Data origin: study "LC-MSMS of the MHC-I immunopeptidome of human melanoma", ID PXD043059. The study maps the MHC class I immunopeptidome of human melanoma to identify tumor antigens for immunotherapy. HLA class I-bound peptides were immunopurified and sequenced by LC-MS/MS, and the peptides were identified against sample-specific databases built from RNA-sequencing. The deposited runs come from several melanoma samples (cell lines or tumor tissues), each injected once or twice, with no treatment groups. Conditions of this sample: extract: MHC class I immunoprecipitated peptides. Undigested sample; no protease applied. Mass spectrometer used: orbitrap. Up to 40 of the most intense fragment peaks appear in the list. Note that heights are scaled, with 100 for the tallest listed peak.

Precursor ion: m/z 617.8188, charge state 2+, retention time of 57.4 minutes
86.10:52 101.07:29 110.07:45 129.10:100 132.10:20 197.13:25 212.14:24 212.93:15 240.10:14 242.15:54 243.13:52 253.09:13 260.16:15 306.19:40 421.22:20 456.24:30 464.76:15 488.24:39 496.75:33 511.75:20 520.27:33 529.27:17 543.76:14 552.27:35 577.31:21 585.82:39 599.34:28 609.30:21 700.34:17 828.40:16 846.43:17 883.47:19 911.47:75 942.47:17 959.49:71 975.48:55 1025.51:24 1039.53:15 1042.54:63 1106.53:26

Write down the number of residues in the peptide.
Peptide length = 9 residues.

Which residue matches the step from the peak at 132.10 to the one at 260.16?
The difference is 128.06, which corresponds to glutamine (Q), residue mass 128.06.

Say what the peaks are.
  132.10 y1
  260.16 y2
  959.49 y7
  1106.53 y8
  846.43 b6
  975.48 b7
  488.24 b7 2+
  552.27 b8 2+
  242.15 y2-H2O
  243.13 y2-NH3
  942.47 y7-NH3
  1042.54 y8-CH4SO
  212.14 b2-CH4SO
  1039.53 b8-CH4SO
  543.76 b8-NH3 2+
  585.82 precursor-CH4SO 2+
  609.30 precursor-NH3 2+
  86.10 imm L/I
  101.07 imm Q

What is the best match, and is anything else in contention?
KM(+15.99)WRDLEQL
Assignment confidence: 99%

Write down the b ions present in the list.
b6, b7 and b8.